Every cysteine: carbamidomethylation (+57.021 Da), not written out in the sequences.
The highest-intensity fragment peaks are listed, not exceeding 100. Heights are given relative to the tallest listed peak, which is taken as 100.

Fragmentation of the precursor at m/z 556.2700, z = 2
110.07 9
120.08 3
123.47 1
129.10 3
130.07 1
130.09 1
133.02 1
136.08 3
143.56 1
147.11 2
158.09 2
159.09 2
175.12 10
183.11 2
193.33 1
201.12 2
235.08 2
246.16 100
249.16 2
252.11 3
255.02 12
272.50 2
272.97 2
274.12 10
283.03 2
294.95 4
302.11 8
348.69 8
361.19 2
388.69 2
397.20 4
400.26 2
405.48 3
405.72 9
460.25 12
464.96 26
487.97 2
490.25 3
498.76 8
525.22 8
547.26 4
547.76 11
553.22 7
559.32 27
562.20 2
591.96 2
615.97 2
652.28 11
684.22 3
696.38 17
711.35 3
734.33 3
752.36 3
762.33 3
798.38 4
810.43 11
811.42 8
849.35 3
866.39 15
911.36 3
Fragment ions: 110.07 (H immonium); 158.09 (y1-NH3); 159.09 (W immonium); 175.12 (y1); 246.16 (y2); 252.11 (int NH); 274.12 (a2); 302.11 (b2); 348.69 (y6++); 361.19 (y3); 397.20 (y7-NH3++); 405.72 (y7++); 460.25 (y4); 490.25 (y8-NH3++); 498.76 (y8++); 525.22 (a4); 547.26 (precursor-H2O++); 547.76 (precursor-NH3++); 553.22 (b4); 559.32 (y5); 652.28 (b5); 696.38 (y6); 734.33 (b6-NH3); 810.43 (y7); 849.35 (b7-NH3); 866.39 (b7)
Match: N[+0.9840]WNHVVDAR - very strong
PTMs: deamidation on N1 | Elemental formula: C48H70N16O15 | Mass error: +4.3 ppm | Source protein: SIN3-HDAC complex-associated factor (SINHCAF, Q9NP50) | Protein's organism: Homo sapiens | Observed mass: 1110.525 Da | Order not shown by the fragments: none

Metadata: Biological source: Homo sapiens. Proteins were cut into peptides with trypsin. Dissociation method: HCD.